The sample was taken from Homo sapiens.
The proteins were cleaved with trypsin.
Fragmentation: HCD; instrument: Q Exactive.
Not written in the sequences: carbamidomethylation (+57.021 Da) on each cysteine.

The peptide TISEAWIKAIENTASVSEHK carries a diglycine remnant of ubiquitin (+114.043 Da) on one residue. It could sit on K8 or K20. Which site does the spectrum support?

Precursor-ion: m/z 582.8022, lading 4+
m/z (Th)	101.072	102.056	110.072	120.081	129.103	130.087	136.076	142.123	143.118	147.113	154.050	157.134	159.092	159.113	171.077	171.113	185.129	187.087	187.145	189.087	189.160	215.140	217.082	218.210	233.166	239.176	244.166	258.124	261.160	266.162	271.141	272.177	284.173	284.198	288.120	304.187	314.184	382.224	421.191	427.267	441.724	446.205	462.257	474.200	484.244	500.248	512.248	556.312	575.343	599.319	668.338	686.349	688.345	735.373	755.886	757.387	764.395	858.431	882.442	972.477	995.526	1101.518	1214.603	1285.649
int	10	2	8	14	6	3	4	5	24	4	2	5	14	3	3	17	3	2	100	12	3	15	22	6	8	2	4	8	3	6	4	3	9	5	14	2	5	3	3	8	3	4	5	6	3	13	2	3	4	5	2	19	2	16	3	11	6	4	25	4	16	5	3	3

The fragment evidence, y4 at 500.248, y6 at 686.349 and y7 at 757.387, agrees with K8 but not with K20. The modification is on K8: TISEAWIK[+114.0429]AIENTASVSEHK.

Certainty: confident
Fragment annotation: 147.11 y1 | 284.17 y2 | 500.25 y4 | 599.32 y5 | 686.35 y6 | 757.39 y7 | 858.43 y8 | 972.48 y9 | 1101.52 y10 | 1214.60 y11 | 1285.65 y12 | 764.40 y13²⁺ | 215.14 b2 | 129.10 y1-H2O | 130.09 y1-NH3 | 266.16 y2-H2O | 668.34 y6-H2O | 755.89 y13-NH3²⁺ | 484.24 b5-H2O | 187.15 a2 | 157.13 int. AI-CO | 185.13 int. AI | 189.09 int. SE-CO | 217.08 int. SE | 258.12 int. AW | 288.12 int. SEA | 314.18 int. K[+114.0429]A | 427.27 int. IK[+114.0429]A | 474.20 int. SEAW | 556.31 int. K[+114.0429]AIE | 102.06 immonium E | 110.07 immonium H | 159.09 immonium W